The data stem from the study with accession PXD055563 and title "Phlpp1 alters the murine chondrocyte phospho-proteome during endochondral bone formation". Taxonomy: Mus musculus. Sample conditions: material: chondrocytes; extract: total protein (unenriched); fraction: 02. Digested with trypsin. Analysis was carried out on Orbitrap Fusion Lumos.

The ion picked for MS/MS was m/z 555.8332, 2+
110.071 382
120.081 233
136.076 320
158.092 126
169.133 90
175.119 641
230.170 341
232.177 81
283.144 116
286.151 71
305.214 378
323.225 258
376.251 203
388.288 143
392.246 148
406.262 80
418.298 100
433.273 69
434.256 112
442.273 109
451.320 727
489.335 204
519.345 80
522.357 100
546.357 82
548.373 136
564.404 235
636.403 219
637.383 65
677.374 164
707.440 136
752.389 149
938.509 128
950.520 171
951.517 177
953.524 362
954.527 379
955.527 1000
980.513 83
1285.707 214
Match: (+304.21)-AIFATQR
Estimated confidence: 0.98
Modified residues: a TMTpro tag on the N-terminus; Bonds covered: 5 of 6; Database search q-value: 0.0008; From protein: Glycogen [starch] synthase, muscle (Gys1, Q9Z1E4); Location: 431-437; Taxon: Mus musculus; Neutral mass: 1109.652 Da
What each peak is: 175.12 is y1, 376.25 is b1, 489.34 is b2, 636.40 is b3, 707.44 is b4, 158.09 is y1-NH3, 286.15 is y2-NH3, 120.08 is F immonium, 305.21 is whole tag